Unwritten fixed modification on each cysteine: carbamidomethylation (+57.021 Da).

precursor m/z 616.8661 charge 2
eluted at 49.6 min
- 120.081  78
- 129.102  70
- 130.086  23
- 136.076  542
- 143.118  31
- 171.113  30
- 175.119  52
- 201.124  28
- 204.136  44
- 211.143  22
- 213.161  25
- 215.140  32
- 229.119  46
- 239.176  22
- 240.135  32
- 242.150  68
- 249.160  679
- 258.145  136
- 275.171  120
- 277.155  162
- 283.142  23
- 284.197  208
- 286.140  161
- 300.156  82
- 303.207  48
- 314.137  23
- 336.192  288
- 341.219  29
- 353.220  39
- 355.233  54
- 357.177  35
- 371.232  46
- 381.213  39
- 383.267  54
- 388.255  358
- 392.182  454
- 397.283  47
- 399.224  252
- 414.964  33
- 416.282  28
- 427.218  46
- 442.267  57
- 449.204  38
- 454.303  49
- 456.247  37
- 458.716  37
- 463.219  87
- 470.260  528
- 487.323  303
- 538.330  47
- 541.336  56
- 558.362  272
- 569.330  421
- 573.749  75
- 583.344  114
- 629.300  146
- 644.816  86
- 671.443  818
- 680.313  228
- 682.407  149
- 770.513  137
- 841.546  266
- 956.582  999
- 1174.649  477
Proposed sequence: YLDAVLAVLQK (almost certain)
Formula: C58H97N13O16
Precursor error: +0.0 ppm
Explained intensity: 66%
Bond coverage: 8 of 10
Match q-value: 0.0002
Peak labels: 956.582 y9; 671.443 y6; 249.160 a2; 136.076 imm Y; 392.182 b3; 388.255 y3; 487.323 y4; 558.362 y5; 841.546 y8; 399.224 internal-LDAV; 284.197 internal-AVL; 277.155 b2; 286.140 internal-DAV; 770.513 y7; 258.145 y2-NH3; 275.171 y2; 463.219 b4; 300.156 internal-LDA; 129.102 y1-H2O; 242.150 internal-LQ; 541.336 y5-NH3; 355.233 internal-AVLA; 383.267 internal-VLAV; 397.283 internal-LAVL; 229.119 internal-LD; 371.232 y3-NH3; 143.118 internal-AV-CO; 171.113 internal-AV; 341.219 internal-VLQ; 201.124 internal-LD-CO; 213.161 internal-VL; 130.086 y1-NH3

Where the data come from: Organism(s): Polytomella sp. SAG 198.80. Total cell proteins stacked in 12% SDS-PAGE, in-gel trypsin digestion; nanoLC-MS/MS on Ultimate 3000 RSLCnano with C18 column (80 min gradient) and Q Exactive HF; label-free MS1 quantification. The sample: strain: SAG 198.80; material: cells; medium: HBP medium with butyrate (1 gC/L); time: exponential growth phase. enzyme=trypsin. Instrument for these spectra: Q Exactive HF.